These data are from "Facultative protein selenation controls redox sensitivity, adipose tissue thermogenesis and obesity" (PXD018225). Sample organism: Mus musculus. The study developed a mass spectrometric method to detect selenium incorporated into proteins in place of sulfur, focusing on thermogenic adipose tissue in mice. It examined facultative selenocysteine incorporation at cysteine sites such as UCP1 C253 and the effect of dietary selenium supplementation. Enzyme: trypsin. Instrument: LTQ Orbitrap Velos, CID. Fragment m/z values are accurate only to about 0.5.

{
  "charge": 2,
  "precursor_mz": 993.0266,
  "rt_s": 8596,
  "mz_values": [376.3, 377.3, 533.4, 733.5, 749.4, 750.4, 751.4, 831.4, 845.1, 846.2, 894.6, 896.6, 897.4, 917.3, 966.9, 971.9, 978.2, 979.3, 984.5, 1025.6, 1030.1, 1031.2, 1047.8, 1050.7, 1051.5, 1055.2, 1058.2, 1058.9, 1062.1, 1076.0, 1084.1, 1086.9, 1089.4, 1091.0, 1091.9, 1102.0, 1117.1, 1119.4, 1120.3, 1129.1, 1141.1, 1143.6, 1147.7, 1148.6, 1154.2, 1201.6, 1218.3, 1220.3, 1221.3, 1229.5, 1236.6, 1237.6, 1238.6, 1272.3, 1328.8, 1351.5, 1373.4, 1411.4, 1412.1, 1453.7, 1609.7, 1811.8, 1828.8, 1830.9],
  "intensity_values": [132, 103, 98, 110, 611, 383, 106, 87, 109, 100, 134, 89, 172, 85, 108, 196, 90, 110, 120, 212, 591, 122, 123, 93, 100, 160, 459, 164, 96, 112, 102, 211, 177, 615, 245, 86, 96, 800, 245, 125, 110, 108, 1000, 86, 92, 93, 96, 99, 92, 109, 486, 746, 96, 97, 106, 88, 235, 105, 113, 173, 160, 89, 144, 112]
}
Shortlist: {"[TMT6plex]-FGVTDFPSC[Nethylmaleimide]YLLLR": "90%"}
Modified residues: a TMT 6/10/11-plex tag on the N-terminus and N-ethylmaleimide on C9; Formula: C91[13C]4H142N19[15N]O24S; Mass error: +2.8 ppm; Bond coverage: 4 of 13; Source protein: Sulfhydryl oxidase 1 (Qsox1, Q8BND5); Residues: 232-245; Organism: Mus musculus; Measured neutral mass: 1984.039 Da; Stretches of unproven order: F1-V3, P7-R14
Assigned peaks: [(533.4, "b3"), (749.4, "b5"), (750.4, "b5 isotope"), (896.6, "b6"), (1089.4, "y8"), (1236.6, "y9"), (1351.5, "y10"), (1453.7, "b10-H2O")]